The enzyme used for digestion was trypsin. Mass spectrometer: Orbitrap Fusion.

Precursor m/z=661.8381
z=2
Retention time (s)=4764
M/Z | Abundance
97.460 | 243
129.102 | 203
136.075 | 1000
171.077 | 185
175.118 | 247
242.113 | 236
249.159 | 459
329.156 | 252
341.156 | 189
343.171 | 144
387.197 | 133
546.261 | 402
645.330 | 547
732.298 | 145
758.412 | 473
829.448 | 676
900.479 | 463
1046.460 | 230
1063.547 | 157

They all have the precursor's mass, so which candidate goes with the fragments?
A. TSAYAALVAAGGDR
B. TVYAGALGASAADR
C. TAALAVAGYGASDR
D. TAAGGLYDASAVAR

A fits best.

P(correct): 0.99
Interpreted peaks: imm(Y) = 136.075, b2-H2O = 171.077, y1 = 175.118, b3-H2O = 242.113, y3-H2O = 329.156, y6 = 546.261, y7 = 645.330, y8 = 758.412, y9 = 829.448, y10 = 900.479, y11 = 1063.547